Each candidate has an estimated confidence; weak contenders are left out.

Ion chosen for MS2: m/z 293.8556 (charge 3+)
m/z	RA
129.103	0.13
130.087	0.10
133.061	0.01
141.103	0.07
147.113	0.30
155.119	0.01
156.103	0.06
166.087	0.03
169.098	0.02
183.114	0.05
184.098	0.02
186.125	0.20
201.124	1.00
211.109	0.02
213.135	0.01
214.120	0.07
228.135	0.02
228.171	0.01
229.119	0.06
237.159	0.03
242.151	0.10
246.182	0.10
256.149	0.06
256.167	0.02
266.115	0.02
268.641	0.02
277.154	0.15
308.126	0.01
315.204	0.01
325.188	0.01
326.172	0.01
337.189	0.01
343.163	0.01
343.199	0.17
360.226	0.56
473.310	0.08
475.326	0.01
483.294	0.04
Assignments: y1 = 147.113; y4 = 473.310; y4(2+) = 237.159; y1-H2O = 129.103; y1-NH3 = 130.087
Top candidate: LRHNVIK (prob. 0.85)
Modified residues: none; Calculated mass: 878.5450 Da; Error: -0.1 ppm; Bonds covered: 2 of 6; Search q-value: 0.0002; From protein: 26S proteasome non-ATPase regulatory subunit 3 (PSMD3, O43242); Position in protein: 398-404; Taxon: Homo sapiens; Precursor neutral mass: 878.545 Da; Stretches of unproven order: L1-H3, N4-I6

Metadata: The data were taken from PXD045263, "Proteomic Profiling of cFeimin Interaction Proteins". The material is from Homo sapiens. The sample: strain: HSkMC; material: skeletal muscle cells; genotype: overexpression of Flag-tagged cFeimin; treatment: adenoviral infection; bait Flag-cFeimin; time: 48 h differentiation; extract: anti-Flag (DYKDDDK) agarose pull-down; fraction: gel region 50-75 kDa. Protein cleavage by trypsin. Instrument used: Orbitrap Fusion. Fragmentation used: HCD.